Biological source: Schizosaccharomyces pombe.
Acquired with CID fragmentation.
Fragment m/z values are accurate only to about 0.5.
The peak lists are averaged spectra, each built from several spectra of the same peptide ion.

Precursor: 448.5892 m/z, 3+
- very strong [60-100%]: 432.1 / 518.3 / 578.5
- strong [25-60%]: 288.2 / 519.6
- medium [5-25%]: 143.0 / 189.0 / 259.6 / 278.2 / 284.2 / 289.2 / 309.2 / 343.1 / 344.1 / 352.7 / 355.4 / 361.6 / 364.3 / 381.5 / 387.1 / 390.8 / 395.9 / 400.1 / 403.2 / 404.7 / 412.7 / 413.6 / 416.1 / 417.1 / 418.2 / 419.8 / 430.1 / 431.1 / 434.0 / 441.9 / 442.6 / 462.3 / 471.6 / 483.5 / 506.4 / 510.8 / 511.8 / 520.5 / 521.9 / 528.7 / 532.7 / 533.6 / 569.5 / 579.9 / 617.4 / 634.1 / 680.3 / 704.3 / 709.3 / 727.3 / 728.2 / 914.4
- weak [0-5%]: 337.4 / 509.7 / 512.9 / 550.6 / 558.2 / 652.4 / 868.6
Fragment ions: 288.2 [y2 +LR], 403.2 [y3 +D], 518.3 [y4 +D], 617.4 [y5 +V], 309.2 [y5++], 704.3 [y6 +S], 352.7 [y6++], 914.4 [y8 +PL], 521.9 [y9++ +K], 578.5 [y10++ +L], 189.0 [b2 +ST], 430.1 [b4 +LK], 727.3 [b7 +PLS], 364.3 [b7++], 528.7 [b10++ +VDD], 569.5 [y10-H2O++], 284.2 [b3-H2O], 355.4 [b7-H2O++], 404.7 [b8-H2O++], 462.3 [b9-H2O++], 413.6 [b8++ or y11-H2O+++], 442.6 [prec-H2O+++], 728.2 [b7 iso1]
Best match: STLKPLSVDDLR, probability 99%
Chemical formula: C58H102N16O20 | Intensity explained: 50%